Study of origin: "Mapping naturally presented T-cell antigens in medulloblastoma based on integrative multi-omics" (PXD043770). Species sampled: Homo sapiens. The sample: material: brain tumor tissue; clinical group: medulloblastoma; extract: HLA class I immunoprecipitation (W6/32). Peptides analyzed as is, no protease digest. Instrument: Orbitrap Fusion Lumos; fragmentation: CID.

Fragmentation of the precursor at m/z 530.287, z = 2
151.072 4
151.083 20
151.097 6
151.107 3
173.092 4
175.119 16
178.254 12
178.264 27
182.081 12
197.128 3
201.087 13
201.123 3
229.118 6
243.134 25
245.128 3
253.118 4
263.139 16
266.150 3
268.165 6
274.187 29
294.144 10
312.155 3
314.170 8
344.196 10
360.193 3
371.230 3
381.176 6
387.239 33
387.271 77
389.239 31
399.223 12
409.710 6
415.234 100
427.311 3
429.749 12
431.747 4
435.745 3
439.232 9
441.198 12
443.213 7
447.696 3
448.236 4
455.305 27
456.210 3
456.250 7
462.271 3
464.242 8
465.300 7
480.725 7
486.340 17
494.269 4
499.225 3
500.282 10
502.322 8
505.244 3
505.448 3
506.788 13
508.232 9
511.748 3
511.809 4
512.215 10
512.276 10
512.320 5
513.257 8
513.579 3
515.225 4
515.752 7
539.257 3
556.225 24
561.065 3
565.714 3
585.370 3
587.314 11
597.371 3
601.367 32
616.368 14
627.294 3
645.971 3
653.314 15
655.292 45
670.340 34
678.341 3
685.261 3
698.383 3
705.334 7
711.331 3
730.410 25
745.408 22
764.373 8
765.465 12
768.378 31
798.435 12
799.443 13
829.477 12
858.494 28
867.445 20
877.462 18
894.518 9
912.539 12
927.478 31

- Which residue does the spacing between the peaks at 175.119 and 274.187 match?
  Delta = 99.068; match: valine (V) (residue mass 99.068).

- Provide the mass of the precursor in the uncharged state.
  Neutral mass: 1058.559 Da; formula: (m/z − 1.00728) × 2.

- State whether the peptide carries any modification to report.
  Nope.

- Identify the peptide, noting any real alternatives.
  ETVEDVIVR [confident]

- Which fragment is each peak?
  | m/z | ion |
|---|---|
| 175.119 | y1 |
| 274.187 | y2 |
| 312.155 | b3-H2O |
| 387.271 | y3 |
| 441.198 | b4-H2O |
| 443.213 | int. VEDV |
| 486.340 | y4 |
| 556.225 | b5-H2O |
| 601.367 | y5 |
| 655.292 | b6-H2O |
| 730.410 | y6 |
| 768.378 | b7-H2O |
| 829.477 | y7 |
| 867.445 | b8-H2O |